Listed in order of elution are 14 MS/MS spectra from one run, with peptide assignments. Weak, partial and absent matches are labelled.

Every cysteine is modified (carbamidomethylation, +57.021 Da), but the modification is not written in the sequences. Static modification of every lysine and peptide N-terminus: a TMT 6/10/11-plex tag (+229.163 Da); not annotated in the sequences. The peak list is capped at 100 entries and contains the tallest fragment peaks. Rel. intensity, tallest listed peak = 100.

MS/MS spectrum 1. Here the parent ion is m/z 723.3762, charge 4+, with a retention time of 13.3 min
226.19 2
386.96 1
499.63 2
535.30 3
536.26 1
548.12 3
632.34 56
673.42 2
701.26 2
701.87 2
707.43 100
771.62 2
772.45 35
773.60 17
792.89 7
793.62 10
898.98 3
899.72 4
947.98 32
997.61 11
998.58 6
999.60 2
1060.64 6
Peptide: AVESGVPQPPDPPVQRDEEEEK
Match probability: 0.90
Other possibilities: none
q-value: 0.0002 | Measured neutral mass: 2889.476 Da
Ion assignments: 548.12 -> b9++; 632.34 -> y14+++; 673.42 -> b5; 707.43 -> y16+++; 772.45 -> b6; 773.60 -> b6 M+1; 792.89 -> y11++; 898.98 -> y13++; 997.61 -> b8; 998.58 -> b8 M+1

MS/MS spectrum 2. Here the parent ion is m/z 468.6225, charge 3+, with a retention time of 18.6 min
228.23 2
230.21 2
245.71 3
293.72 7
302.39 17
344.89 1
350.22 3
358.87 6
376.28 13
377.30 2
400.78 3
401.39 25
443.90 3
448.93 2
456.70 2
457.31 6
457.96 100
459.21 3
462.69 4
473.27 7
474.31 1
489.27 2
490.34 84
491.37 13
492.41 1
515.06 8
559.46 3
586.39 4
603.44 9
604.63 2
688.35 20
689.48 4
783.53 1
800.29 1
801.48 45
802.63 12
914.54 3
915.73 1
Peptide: ESIEIINK
Match probability: 0.99
Other possibilities: none
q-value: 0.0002 | Measured neutral mass: 1402.846 Da
Ion assignments: 245.71 -> y2++; 302.39 -> y3++; 358.87 -> y4++; 376.28 -> y1; 377.30 -> y1 M+1; 401.39 -> b5++; 448.93 -> b6-H2O++; 457.96 -> b6++; 462.69 -> precursor-H2O+++; 473.27 -> y2-NH3; 474.31 -> y2-NH3 M+1; 490.34 -> y2; 491.37 -> y2 M+1; 515.06 -> b7++ or y7-NH3++; 559.46 -> b3; 586.39 -> y3-NH3; 603.44 -> y3; 604.63 -> y3 M+1; 688.35 -> b4; 689.48 -> b4 M+1; 801.48 -> b5; 802.63 -> b5 M+1; 914.54 -> b6; 915.73 -> b6 M+1

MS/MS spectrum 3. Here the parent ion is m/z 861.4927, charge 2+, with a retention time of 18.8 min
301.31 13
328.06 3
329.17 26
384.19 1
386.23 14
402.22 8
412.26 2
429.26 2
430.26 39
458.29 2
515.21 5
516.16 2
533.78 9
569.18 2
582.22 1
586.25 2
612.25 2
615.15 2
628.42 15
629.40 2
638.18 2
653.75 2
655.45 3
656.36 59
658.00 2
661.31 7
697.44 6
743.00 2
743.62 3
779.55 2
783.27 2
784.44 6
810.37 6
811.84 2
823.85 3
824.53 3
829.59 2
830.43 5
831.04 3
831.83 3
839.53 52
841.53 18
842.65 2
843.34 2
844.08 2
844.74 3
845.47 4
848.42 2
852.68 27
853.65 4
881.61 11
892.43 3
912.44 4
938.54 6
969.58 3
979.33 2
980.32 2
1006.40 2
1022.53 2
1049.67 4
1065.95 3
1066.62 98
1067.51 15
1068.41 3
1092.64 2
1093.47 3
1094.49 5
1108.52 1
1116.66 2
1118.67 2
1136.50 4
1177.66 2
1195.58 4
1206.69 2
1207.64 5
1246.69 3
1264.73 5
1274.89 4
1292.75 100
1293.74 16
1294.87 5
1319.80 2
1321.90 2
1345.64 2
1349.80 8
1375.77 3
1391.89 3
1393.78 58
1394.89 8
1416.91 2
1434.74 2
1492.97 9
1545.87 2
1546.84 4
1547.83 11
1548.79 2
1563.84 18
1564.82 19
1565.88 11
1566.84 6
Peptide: VTPEPGAGPTQGLLR
Match probability: 0.99
Other possibilities: none
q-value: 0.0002 | Measured neutral mass: 1720.971 Da
Ion assignments: 301.31 -> a1; 329.17 -> b1; 402.22 -> a2; 430.26 -> b2; 458.29 -> y4; 533.78 -> y11++; 628.42 -> a4; 656.36 -> b4; 697.44 -> y14++; 784.44 -> y7; 810.37 -> b6; 824.53 -> y8-NH3; 841.53 -> y8; 842.65 -> y8 M+1; 852.68 -> precursor-H2O++; 881.61 -> b7; 938.54 -> b8; 969.58 -> y10; 1049.67 -> y11-NH3; 1066.62 -> y11; 1067.51 -> y11 M+1; 1136.50 -> b10; 1177.66 -> y12-H2O; 1195.58 -> y12; 1246.69 -> b11-H2O; 1264.73 -> b11; 1292.75 -> y13; 1293.74 -> y13 M+1; 1375.77 -> y14-H2O; 1393.78 -> y14; 1394.89 -> y14 M+1; 1434.74 -> b13; 1547.83 -> b14; 1548.79 -> b14 M+1

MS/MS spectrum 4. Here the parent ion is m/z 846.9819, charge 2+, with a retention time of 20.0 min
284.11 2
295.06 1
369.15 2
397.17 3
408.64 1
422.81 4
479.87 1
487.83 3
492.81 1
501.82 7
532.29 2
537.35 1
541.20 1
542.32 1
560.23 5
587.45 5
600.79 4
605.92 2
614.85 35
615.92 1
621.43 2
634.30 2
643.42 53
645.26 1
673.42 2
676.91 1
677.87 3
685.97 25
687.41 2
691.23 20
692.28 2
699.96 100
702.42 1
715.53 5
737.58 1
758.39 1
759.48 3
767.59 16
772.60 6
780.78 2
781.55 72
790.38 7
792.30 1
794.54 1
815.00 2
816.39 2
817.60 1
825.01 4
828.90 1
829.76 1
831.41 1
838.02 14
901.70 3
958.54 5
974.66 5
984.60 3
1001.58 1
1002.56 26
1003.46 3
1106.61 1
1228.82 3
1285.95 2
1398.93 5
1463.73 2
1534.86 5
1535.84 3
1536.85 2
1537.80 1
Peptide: KQEGTPEGLYL
Match probability: 0.95
Other possibilities: none
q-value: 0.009 | Measured neutral mass: 1691.949 Da
Ion assignments: 501.82 -> b5++; 587.45 -> b1; 614.85 -> b7++; 643.42 -> b8++; 691.23 -> y6; 692.28 -> y6 M+1; 699.96 -> b9++; 715.53 -> b2; 781.55 -> b10++; 816.39 -> a3; 838.02 -> precursor-H2O++; 901.70 -> b4; 974.66 -> a5; 984.60 -> b5-H2O; 1002.56 -> b5; 1003.46 -> b5 M+1; 1228.82 -> b7; 1285.95 -> b8; 1398.93 -> b9

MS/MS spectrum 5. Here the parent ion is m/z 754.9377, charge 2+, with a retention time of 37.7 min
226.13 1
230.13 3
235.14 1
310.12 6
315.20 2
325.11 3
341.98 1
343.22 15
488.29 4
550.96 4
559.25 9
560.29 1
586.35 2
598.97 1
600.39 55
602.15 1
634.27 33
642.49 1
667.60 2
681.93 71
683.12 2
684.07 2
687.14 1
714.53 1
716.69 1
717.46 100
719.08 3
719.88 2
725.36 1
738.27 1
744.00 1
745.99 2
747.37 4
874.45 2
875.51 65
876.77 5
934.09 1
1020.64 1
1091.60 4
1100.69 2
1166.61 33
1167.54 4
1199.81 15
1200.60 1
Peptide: LPPPLQPQVYAG
Match probability: 0.99
Other possibilities: none
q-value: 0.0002 | Measured neutral mass: 1507.861 Da
Ion assignments: 310.12 -> y3; 315.20 -> a1; 343.22 -> b1; 634.27 -> y6; 745.99 -> precursor-H2O++; 747.37 -> b5; 875.51 -> y8 or b6; 1100.69 -> b8; 1166.61 -> y11; 1167.54 -> y11 M+1; 1199.81 -> b9

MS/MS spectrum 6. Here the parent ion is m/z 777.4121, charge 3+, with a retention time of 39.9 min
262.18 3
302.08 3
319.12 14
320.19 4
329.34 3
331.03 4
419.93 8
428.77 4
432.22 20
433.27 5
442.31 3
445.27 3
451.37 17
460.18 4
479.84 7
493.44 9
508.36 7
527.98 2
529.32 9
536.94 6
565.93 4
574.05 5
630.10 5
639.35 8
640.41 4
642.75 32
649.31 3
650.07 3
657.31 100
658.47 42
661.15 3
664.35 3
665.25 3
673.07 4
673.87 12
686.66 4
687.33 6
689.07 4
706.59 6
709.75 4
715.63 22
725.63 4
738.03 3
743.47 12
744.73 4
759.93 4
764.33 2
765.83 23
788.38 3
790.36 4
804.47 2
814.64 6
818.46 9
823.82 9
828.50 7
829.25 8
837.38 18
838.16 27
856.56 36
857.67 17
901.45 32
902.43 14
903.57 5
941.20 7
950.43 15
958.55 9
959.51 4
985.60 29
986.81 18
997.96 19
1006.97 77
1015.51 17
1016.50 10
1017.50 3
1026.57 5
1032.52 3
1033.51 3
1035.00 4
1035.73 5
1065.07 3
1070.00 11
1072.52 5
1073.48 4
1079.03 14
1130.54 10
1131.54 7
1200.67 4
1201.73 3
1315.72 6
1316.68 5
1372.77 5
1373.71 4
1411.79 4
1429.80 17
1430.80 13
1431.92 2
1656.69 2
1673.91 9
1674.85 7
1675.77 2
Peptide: EGIITIESQDGGPFPQLGSR
Match probability: 0.99
Other possibilities: none
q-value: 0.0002 | Measured neutral mass: 2329.214 Da
Ion assignments: 262.18 -> y2; 319.12 -> y3; 432.22 -> y4; 433.27 -> y4 M+1; 451.37 -> y8++; 479.84 -> y9++; 493.44 -> b7++; 508.36 -> y10++; 529.32 -> b3; 565.93 -> y11++; 639.35 -> y6-H2O; 649.31 -> b10-H2O++; 657.31 -> y6; 715.63 -> b12++; 738.03 -> y14++; 743.47 -> b5; 804.47 -> y7; 837.38 -> b14++; 856.56 -> b6; 857.67 -> b6 M+1; 901.45 -> y8; 902.43 -> y8 M+1; 950.43 -> b16++; 958.55 -> y9; 959.51 -> y9 M+1; 985.60 -> b7; 1006.97 -> b17++; 1015.51 -> y10; 1016.50 -> y10 M+1; 1035.00 -> b18++; 1072.52 -> b8; 1073.48 -> b8 M+1; 1079.03 -> b19++; 1130.54 -> y11; 1131.54 -> y11 M+1; 1200.67 -> b9; 1201.73 -> b9 M+1; 1315.72 -> b10; 1316.68 -> b10 M+1; 1372.77 -> b11; 1373.71 -> b11 M+1; 1429.80 -> b12; 1430.80 -> b12 M+1; 1673.91 -> b14; 1674.85 -> b14 M+1

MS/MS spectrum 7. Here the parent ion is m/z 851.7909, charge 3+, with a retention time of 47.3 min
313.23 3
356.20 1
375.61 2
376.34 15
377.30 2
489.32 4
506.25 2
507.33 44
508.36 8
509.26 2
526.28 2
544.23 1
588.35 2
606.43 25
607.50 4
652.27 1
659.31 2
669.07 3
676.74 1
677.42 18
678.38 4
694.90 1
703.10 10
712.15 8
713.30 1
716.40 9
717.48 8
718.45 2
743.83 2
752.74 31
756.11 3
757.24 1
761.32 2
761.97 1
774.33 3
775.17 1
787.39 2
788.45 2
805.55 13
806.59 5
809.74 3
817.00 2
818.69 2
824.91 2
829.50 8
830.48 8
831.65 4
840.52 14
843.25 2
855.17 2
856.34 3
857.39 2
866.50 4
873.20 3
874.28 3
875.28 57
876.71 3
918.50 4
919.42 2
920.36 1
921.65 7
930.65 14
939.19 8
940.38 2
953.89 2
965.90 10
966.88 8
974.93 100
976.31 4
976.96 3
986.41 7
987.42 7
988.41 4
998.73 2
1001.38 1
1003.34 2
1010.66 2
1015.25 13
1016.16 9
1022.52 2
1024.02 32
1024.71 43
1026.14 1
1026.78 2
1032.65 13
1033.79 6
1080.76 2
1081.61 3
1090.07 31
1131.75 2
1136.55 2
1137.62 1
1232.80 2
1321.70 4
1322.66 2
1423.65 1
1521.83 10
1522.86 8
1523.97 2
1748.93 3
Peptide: LGDQMFTNGQTVNLQAVMK
Match probability: 0.99
Other possibilities: none
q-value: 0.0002 | Measured neutral mass: 2552.351 Da
Ion assignments: 376.34 -> y1; 377.30 -> y1 M+1; 489.32 -> y2-H2O; 507.33 -> y2; 508.36 -> y2 M+1; 606.43 -> y3; 607.50 -> y3 M+1; 677.42 -> y4; 678.38 -> y4 M+1; 703.10 -> b11-H2O++; 712.15 -> b11++; 752.74 -> b12-H2O++; 774.33 -> b5; 775.17 -> b5 M+1; 788.45 -> y5-NH3; 805.55 -> y5; 806.59 -> y5 M+1; 818.69 -> b13++; 875.28 -> b14++; 918.50 -> y6; 919.42 -> y6 M+1; 921.65 -> b6; 939.19 -> b15++; 965.90 -> b16-H2O++ or b16-NH3++; 974.93 -> b16++; 1015.25 -> b17-H2O++; 1024.02 -> b17++; 1032.65 -> y7; 1033.79 -> y7 M+1; 1080.76 -> b18-H2O++; 1131.75 -> y8; 1136.55 -> b8; 1137.62 -> b8 M+1; 1232.80 -> y9; 1321.70 -> b10; 1322.66 -> b10 M+1; 1521.83 -> b12; 1522.86 -> b12 M+1; 1748.93 -> b14

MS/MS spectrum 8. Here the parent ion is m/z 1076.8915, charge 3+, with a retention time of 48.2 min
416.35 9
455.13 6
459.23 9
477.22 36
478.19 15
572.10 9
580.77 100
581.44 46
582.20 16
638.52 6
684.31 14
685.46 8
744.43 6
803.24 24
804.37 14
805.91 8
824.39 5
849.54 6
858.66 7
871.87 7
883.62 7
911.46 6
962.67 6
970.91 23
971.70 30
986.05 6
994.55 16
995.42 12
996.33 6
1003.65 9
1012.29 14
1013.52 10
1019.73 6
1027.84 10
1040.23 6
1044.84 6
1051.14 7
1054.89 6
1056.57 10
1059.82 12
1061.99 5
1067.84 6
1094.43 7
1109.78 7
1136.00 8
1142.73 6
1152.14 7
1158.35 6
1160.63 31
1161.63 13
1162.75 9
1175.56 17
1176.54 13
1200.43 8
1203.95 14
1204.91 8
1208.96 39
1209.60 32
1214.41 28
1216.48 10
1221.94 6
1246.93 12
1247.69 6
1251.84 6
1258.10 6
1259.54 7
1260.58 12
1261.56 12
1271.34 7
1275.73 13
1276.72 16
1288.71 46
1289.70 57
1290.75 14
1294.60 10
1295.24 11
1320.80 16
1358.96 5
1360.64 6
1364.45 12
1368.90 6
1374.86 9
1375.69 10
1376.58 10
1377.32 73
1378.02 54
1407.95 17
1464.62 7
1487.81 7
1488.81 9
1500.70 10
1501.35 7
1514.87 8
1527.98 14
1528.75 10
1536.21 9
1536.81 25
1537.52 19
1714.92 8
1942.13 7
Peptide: WSSFSSTYLPENILVDKPNDQSSR
Match probability: 0.99
Other possibilities: none
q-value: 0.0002 | Measured neutral mass: 3227.653 Da
Ion assignments: 416.35 -> b1; 459.23 -> y4-H2O; 477.22 -> y4; 478.19 -> y4 M+1; 580.77 -> y8++; 638.52 -> y9++; 744.43 -> y11++; 803.24 -> y7; 804.37 -> y7 M+1; 805.91 -> b12-H2O++; 824.39 -> b5; 911.46 -> b6; 970.91 -> y15++; 994.55 -> b7-H2O; 995.42 -> b7-H2O M+1; 1027.84 -> y16++; 1160.63 -> y8; 1161.63 -> y8 M+1; 1175.56 -> b8; 1176.54 -> b8 M+1; 1246.93 -> y20++; 1275.73 -> y9; 1288.71 -> b9; 1374.86 -> y10; 1375.69 -> y10 M+1; 1376.58 -> b20++; 1487.81 -> y11; 1514.87 -> b11; 1527.98 -> b23++; 1714.92 -> y13

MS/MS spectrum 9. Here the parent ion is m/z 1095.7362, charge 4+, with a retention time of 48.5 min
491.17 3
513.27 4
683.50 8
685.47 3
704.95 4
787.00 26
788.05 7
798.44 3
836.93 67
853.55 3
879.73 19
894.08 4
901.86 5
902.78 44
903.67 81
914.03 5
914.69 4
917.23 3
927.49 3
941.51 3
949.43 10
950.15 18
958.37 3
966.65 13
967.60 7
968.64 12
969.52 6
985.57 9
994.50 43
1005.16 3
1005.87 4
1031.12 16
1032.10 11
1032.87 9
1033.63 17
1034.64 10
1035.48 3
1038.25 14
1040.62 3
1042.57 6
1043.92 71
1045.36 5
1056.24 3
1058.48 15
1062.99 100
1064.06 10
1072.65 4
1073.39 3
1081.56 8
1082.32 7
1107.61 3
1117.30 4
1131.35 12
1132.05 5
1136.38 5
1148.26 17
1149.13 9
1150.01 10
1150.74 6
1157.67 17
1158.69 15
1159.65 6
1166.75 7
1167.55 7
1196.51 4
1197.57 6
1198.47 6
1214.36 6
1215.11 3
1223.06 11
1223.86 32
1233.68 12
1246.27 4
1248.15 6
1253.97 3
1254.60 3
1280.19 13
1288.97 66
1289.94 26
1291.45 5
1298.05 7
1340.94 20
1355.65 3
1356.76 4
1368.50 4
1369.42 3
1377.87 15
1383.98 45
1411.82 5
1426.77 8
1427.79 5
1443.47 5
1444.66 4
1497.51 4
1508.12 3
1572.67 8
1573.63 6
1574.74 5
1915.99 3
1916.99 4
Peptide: LGLGIDEDDPTADDTSAAVTEEMPPLEGDDDTSRMEEVD
Match probability: 0.99
Other possibilities: none
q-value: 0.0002 | Measured neutral mass: 4378.916 Da
Ion assignments: 491.17 -> y4; 513.27 -> b3; 683.50 -> b5; 798.44 -> b6; 879.73 -> b15++; 902.78 -> y16++; 927.49 -> b7; 949.43 -> y8-NH3; 966.65 -> y8; 967.60 -> y8 M+1; 968.64 -> y17++; 1042.57 -> b8; 1043.92 -> b19++; 1081.56 -> y9; 1148.26 -> y20++; 1150.01 -> b21-H2O++ or b21-NH3++; 1157.67 -> b9; 1196.51 -> y10; 1197.57 -> y21++; 1223.06 -> b22++; 1254.60 -> b10; 1288.97 -> b23++; 1355.65 -> b11; 1368.50 -> y12; 1369.42 -> y12 M+1; 1426.77 -> b12; 1427.79 -> b12 M+1; 1497.51 -> y13; 1915.99 -> b17; 1916.99 -> b17 M+1

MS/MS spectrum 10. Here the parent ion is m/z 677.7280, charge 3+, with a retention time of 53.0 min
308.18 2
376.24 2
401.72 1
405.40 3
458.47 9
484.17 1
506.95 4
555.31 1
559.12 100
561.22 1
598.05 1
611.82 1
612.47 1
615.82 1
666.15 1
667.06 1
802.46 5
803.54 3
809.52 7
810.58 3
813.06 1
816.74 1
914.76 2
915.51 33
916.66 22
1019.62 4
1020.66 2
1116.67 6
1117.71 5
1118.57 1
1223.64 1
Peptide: ETVENLPPLPLDPVLR
Match probability: 0.90
Other possibilities: none
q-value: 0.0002 | Measured neutral mass: 2030.162 Da
Ion assignments: 405.40 -> y7++; 458.47 -> b6++; 506.95 -> b7++; 559.12 -> y10++; 802.46 -> b5; 803.54 -> b5 M+1; 809.52 -> y7; 810.58 -> y7 M+1; 915.51 -> b6; 916.66 -> b6 M+1; 1019.62 -> y9; 1020.66 -> y9 M+1; 1116.67 -> y10; 1117.71 -> y10 M+1

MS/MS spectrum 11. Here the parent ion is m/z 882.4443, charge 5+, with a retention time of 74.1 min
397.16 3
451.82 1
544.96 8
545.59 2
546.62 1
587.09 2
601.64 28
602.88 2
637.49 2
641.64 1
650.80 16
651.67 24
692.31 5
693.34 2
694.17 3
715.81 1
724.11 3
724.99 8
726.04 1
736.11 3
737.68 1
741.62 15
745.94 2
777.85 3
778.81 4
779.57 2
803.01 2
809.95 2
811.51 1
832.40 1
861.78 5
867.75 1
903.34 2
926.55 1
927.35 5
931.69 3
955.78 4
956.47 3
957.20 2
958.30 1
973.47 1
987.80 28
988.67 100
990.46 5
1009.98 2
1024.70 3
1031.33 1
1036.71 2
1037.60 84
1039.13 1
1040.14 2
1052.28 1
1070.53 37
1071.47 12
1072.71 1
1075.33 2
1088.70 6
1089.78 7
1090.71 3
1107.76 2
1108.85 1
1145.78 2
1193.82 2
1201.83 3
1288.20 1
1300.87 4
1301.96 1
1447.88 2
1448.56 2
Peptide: WYIPLADLVFPSPEESEASPQVHPFPDHELEDMK
Match probability: 0.90
Other possibilities: none
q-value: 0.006 | Measured neutral mass: 4407.185 Da
Ion assignments: 601.64 -> b8++; 650.80 -> b9++; 692.31 -> b3; 693.34 -> b3 M+1; 987.80 -> y24+++; 1024.70 -> y15++; 1088.70 -> b7; 1107.76 -> y27+++; 1201.83 -> b8; 1300.87 -> b9; 1301.96 -> b9 M+1

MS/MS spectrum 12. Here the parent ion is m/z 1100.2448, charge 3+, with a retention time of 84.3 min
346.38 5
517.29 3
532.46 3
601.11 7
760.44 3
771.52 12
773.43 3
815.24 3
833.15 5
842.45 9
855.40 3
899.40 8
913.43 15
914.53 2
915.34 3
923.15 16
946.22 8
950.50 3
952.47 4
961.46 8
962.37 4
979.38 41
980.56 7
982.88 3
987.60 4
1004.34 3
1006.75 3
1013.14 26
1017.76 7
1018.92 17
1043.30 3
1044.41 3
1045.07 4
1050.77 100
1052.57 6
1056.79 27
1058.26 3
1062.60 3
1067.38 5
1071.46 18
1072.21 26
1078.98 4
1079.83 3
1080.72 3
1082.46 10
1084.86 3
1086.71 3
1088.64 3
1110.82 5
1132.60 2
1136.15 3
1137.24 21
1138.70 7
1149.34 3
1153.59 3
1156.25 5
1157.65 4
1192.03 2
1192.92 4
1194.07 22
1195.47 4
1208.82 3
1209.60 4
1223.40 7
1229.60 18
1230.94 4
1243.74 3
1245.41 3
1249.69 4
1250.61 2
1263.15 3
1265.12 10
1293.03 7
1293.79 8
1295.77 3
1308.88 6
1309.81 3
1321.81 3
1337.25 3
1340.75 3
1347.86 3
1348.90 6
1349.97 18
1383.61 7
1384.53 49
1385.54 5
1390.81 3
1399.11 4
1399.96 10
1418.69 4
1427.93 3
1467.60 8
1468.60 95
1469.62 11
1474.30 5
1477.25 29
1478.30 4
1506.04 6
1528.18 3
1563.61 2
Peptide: ASEPGLAQLLVDQIYENAMIAAGLVDDPR
Match probability: 0.90
Other possibilities: none
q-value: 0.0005 | Measured neutral mass: 3297.713 Da
Ion assignments: 517.29 -> b3; 771.52 -> y7; 842.45 -> y8; 855.40 -> b7; 913.43 -> y9; 979.38 -> b16++; 1071.46 -> b18++; 1137.24 -> b19++; 1157.65 -> y11; 1194.07 -> b20++; 1209.60 -> b10; 1229.60 -> b21++; 1265.12 -> b22++; 1308.88 -> b11; 1309.81 -> b11 M+1; 1349.97 -> b24++

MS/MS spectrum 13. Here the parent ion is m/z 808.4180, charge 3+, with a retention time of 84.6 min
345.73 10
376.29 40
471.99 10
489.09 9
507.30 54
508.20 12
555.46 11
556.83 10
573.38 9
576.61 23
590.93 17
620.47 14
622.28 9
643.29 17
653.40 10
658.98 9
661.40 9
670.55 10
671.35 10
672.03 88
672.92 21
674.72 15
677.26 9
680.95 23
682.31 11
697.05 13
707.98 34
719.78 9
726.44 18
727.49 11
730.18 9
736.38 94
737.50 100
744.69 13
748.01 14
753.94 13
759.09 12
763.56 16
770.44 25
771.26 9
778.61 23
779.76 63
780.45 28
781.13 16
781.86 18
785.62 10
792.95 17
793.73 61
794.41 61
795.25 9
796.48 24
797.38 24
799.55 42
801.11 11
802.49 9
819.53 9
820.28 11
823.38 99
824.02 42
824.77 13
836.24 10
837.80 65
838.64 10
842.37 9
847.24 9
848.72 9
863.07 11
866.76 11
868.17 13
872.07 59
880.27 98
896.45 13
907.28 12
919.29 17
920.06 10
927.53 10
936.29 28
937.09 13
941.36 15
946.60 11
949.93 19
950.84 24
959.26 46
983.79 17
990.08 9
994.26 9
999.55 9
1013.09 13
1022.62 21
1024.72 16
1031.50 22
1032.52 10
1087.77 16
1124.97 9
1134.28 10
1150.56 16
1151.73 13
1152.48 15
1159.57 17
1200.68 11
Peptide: no reliable match
Measured neutral mass: 2422.232 Da

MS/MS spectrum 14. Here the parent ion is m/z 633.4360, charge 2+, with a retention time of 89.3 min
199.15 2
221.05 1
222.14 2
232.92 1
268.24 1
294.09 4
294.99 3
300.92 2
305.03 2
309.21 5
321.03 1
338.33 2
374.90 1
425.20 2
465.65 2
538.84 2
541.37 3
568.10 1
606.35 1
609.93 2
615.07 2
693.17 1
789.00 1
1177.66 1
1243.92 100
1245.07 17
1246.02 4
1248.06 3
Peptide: none found
Measured neutral mass: 1264.857 Da

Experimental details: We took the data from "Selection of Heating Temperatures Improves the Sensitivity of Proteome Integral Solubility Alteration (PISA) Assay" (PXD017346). Material from Homo sapiens was analysed. Recorded for this sample: material: cell line lysate. Digestion: trypsin. Instrument and fragmentation method: Orbitrap Fusion, CID. Fragment tolerance: 0.5 m/z.